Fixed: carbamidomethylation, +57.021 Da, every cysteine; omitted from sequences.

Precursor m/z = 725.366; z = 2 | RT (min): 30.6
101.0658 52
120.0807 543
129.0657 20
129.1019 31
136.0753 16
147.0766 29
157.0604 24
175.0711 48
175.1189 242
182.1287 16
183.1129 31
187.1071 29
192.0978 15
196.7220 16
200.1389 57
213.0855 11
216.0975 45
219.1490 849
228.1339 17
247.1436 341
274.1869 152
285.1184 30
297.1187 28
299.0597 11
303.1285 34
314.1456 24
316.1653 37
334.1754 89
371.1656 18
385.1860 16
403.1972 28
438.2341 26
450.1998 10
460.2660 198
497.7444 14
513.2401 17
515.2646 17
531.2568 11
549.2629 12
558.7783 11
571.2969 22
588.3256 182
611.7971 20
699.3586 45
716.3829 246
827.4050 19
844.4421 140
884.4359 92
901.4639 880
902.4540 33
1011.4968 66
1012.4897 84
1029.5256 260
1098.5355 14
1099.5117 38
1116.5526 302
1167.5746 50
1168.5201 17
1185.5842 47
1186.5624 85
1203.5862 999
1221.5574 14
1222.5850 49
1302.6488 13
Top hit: FVSSQGQQQWVR
ID confidence: almost certain
Mods: none
Molecular formula: C64H96N20O19
Share of listed intensity explained: 90%
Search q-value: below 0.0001
Protein: Uncharacterized protein (SMACR_00508, A0A8S9A3A0)
Position in protein: 468-479
Precursor neutral mass: 1448.717 Da
Termini: one end was not made by the enzyme
Order taken from the database: none
Explained peaks: 120.08 [imm(F)], 147.08 [int(SS-28)], 157.06 [int(SS-18)], 175.07 [int(SS)], 175.12 [y1], 187.11 [int(VS)], 216.10 [int(SQ)], 219.15 [a2], 247.14 [b2], 274.19 [y2], 285.12 [int(SSQ-18)], 303.13 [int(SSQ)], 314.15 [int(QGQ)], 316.17 [b3-18], 334.18 [b3], 403.20 [b4-18], 460.27 [y3], 515.26 [y8^2], 531.26 [b5-18], 549.26 [b5], 558.78 [y9^2], 571.30 [y4-17], 588.33 [y4], 699.36 [y5-17], 716.38 [y5], 844.44 [y6], 884.44 [y7-17], 901.46 [y7], 1012.49 [y8-17], 1029.53 [y8], 1098.54 [y9-18], 1116.55 [y9], 1185.58 [y10-18], 1186.56 [y10-17], 1203.59 [y10], 1302.65 [y11]

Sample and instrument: In terms of species, the sample is from Sordaria macrospora. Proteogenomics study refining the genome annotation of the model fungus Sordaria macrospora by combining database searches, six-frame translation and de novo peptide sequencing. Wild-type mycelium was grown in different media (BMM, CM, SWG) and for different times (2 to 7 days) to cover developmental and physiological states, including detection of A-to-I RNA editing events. Sample details: strain: R19027 (wild type); genotype: wild type; genome: PRJNA391581; material: mycelium; time: 7 days; medium: BMM liquid medium; method: trypsin digestion, pH 8. Protein digestion was performed with trypsin.